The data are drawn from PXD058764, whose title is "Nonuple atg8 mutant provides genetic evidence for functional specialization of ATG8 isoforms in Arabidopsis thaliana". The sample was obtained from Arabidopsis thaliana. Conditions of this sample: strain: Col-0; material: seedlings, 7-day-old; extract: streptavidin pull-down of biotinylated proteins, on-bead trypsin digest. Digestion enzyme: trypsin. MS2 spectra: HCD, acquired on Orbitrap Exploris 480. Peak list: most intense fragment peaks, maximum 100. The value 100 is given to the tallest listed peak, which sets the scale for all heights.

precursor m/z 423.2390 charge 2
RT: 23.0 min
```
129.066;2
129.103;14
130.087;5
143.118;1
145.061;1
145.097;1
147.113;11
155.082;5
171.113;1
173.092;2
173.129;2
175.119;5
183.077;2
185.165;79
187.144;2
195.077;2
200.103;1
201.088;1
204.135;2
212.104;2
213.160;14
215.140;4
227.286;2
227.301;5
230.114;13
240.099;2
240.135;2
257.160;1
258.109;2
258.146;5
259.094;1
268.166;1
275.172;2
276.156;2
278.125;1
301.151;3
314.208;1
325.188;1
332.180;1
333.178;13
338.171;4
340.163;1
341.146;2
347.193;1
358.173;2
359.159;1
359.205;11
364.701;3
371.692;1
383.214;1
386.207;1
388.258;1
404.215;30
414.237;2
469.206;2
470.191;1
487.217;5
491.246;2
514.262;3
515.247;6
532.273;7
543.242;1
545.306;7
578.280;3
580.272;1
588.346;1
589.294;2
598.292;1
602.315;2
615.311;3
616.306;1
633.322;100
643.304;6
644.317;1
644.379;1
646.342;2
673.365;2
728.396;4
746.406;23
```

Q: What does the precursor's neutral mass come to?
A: Applying (m/z − 1.00728) × 2 yields 844.463 Da.

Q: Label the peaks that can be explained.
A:
mz,ion
129.066,int AG
129.103,y1-H2O
130.087,y1-NH3
147.113,y1
185.165,a2
187.144,int IT-CO
200.103,int QA
212.104,int TQ-H2O
213.160,b2
215.140,int IT
230.114,int TQ
240.099,int AGE-H2O
258.109,int AGE
258.146,y2-H2O
276.156,y2
301.151,int TQA
314.208,b3
333.178,y3
358.173,int TQAG
364.701,y7-H2O²⁺
386.207,y4-H2O
404.215,y4
414.237,precursor-H2O²⁺
514.262,y5-H2O
515.247,y5-NH3
532.273,y5
615.311,y6-H2O
633.322,y6
728.396,y7-H2O
746.406,y7

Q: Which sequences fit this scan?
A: VITQAGEK
Est. probability: 0.99

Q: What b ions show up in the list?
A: b2 and b3.

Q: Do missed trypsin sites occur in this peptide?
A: Missed cleavages: none.

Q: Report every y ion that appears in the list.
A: y1, y2, y3, y4, y5, y6 and y7.

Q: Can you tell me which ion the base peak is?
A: The m/z 633.322 peak is y6, meaning the last 6 residues (TQAGEK), charge 1+.